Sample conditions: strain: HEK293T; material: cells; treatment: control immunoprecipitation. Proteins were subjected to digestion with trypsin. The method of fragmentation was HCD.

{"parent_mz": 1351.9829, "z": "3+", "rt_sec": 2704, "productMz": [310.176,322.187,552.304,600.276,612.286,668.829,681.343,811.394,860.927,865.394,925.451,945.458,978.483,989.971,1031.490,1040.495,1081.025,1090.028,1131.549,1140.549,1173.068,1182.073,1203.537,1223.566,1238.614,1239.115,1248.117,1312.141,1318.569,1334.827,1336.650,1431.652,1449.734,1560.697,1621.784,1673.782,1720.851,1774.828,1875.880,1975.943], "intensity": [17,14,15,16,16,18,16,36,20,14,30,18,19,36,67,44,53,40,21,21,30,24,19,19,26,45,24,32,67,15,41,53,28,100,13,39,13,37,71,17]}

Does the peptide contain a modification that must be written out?
No, none.

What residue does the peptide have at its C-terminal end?
Lysine, i.e. K.

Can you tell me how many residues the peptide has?
34 residues.

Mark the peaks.
310.18: y2 | 322.19: b3 | 552.30: y4 | 600.28: b5 | 612.29: b10 2+ | 668.83: b11 2+ | 681.34: y5 | 811.39: b14 2+ | 860.93: b15 2+ | 865.39: b7 | 925.45: b16 2+ | 945.46: y7 | 978.48: b8 | 989.97: b17 2+ | 1031.49: b18-H2O 2+ | 1040.50: b18 2+ | 1081.03: b19-H2O 2+ | 1090.03: b19 2+ | 1131.55: b20-H2O 2+ | 1140.55: b20 2+ | 1182.07: b21-H2O 2+ | 1203.54: y9 | 1223.57: b10 | 1238.61: b22-H2O 2+ | 1239.12: b22-NH3 2+ | 1312.14: b23 2+ | 1318.57: y10 | 1336.65: b11 | 1431.65: y11 | 1449.73: b12 | 1560.70: y12 | 1621.78: b14 | 1673.78: y13 | 1720.85: b15 | 1774.83: y14 | 1875.88: y15

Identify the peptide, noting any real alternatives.
LHAYDQHLNMILGDVEETVTTIEIDEETYEEIYK
ID confidence: 99%
Alternative assignments: none found

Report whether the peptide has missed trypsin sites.
No missed cleavages.